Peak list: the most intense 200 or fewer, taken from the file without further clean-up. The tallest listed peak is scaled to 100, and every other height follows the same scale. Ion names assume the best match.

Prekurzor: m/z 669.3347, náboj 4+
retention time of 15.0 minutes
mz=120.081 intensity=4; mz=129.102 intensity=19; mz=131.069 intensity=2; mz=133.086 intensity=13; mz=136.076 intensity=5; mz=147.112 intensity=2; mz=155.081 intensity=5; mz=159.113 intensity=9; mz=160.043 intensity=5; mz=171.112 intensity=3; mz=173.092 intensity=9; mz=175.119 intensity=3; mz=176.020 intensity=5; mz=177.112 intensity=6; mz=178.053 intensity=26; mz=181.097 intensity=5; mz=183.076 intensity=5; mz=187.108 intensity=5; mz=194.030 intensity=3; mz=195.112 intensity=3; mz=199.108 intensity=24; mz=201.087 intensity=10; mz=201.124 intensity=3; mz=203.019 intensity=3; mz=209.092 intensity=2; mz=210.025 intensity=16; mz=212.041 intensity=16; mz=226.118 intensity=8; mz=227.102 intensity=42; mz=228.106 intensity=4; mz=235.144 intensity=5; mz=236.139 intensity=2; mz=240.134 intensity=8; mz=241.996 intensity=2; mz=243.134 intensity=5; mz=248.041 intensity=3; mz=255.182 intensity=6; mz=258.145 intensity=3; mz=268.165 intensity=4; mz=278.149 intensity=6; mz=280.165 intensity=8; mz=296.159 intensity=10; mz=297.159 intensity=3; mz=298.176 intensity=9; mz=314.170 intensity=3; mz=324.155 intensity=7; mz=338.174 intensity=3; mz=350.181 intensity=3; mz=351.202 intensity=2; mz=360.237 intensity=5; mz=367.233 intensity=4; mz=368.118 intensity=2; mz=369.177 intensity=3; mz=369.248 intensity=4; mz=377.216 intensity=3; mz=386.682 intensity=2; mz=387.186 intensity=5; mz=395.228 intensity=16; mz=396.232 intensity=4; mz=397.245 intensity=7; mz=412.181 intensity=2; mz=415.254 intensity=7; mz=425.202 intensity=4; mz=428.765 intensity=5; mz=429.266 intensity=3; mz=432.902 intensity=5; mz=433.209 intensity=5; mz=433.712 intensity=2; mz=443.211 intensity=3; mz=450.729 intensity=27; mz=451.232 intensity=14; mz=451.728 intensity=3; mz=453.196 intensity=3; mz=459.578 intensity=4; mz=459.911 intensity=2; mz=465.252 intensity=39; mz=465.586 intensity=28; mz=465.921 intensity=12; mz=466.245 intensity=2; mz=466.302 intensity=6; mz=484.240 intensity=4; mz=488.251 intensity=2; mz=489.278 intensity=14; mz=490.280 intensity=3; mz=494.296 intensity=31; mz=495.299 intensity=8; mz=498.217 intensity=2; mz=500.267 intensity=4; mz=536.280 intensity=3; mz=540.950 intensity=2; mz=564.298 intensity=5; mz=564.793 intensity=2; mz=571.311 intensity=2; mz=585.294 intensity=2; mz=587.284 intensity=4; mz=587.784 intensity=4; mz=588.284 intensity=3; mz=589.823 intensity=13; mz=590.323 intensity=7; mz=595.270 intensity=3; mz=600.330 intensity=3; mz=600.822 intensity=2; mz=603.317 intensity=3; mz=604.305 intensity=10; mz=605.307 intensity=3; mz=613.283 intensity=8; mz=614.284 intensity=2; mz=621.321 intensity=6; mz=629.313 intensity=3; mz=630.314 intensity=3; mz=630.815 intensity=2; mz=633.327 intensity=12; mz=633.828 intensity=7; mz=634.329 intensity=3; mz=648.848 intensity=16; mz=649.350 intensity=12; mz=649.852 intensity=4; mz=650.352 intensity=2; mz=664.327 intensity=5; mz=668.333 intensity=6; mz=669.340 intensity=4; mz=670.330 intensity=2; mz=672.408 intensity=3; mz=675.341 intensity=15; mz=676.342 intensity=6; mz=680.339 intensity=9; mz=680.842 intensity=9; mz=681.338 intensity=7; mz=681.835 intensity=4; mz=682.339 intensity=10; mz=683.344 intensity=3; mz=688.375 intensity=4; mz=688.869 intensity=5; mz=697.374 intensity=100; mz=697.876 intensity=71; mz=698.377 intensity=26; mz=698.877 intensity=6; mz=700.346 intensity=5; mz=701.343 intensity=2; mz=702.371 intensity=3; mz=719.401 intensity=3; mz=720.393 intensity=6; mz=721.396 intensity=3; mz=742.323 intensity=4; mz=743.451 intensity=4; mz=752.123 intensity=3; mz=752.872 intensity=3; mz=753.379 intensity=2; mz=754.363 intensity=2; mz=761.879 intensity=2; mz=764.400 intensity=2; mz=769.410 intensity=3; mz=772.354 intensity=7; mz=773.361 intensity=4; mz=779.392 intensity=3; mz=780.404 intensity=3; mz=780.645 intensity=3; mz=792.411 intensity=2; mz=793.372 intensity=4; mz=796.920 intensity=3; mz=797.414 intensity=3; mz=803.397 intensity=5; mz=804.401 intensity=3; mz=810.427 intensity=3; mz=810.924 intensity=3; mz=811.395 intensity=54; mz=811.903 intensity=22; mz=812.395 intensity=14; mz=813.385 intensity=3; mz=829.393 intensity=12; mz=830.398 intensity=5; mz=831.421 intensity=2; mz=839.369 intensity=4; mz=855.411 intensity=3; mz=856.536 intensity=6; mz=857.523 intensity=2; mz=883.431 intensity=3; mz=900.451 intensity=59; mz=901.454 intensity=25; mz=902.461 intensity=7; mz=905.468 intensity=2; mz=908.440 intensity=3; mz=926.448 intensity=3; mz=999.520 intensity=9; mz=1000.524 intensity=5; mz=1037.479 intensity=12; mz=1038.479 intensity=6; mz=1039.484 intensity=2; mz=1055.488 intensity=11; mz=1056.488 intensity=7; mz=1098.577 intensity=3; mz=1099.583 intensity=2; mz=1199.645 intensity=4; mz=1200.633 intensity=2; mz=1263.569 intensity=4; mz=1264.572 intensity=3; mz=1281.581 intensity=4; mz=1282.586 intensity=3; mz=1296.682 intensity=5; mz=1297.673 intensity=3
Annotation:
147.112: y1
360.237: y3
489.278: y4
604.305: y5
675.341: y6
338.174: y6++
803.397: y7
900.451: y8
450.729: y8++
999.520: y9
500.267: y9++
1199.645: y11
1296.682: y12
648.848: y12++
432.902: y12+++
697.374: y13++
465.252: y13+++
810.427: y15++
201.087: b2
314.170: b3
443.211: b4
571.311: b5
700.346: b6
829.393: b7
926.448: b8
1055.488: b9
1281.581: b11
129.102: y1-H2O
236.139: y4-H2O++
883.431: y8-NH3
688.375: y13-H2O++
183.076: b2-H2O
296.159: b3-H2O
425.202: b4-H2O
682.339: b6-H2O
908.440: b8-H2O
1037.479: b9-H2O
1263.569: b11-H2O
173.092: a2
171.112: internal PT-CO
181.097: internal PT-H2O
195.112: internal PP
199.108: internal PT
201.124: internal TV
209.092: internal EP-H2O
226.118: internal PQ
227.102: internal EP
240.134: internal EK-H2O
243.134: internal LE
258.145: internal EK
280.165: internal PTV-H2O
298.176: internal PTV
324.155: internal PEP
369.177: internal EKE-H2O
387.186: internal EKE
395.228: internal PPTV
397.245: internal PTVV
412.181: internal PQAD
453.196: internal EPEP
484.240: internal KEEP
494.296: internal PPTVV
621.321: internal PEPPTV
228.106: internal EP isotope
396.232: internal PPTV isotope
451.232: y8++ isotope
465.586: y13+++ isotope
465.921: y13+++ 2nd isotope
490.280: y4 isotope
495.299: internal PPTVV isotope
605.307: y5 isotope
649.350: y12++ isotope
649.852: y12++ 2nd isotope
650.352: y12++ 3rd isotope
676.342: y6 isotope
683.344: b6-H2O isotope
697.876: y13++ isotope
698.377: y13++ 2nd isotope
698.877: y13++ 3rd isotope
701.343: b6 isotope
804.401: y7 isotope
810.924: y15++ isotope
830.398: b7 isotope
901.454: y8 isotope
902.461: y8 2nd isotope
1000.524: y9 isotope
1038.479: b9-H2O isotope
1039.484: b9-H2O 2nd isotope
1056.488: b9 isotope
1264.572: b11-H2O isotope
1282.586: b11 isotope
Call: EALEKEEPEPEPPTVVPQADEGRK
Match confidence: very strong, 99%
Alternative assignments: n/a
Calculated monoisotopic mass: 2673.3134 Da; Matched intensity: 63%; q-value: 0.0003; Species: Mus musculus; Measured neutral mass: 2673.310 Da

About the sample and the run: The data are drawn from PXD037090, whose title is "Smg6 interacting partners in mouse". Sample origin: Mus musculus. Conditions of this sample: material: testis lysate; treatment: immunoprecipitation with anti-SMG7. Protease for the digest: trypsin. The mass spectrometer used was LTQ Orbitrap Elite, with HCD as the fragmentation method.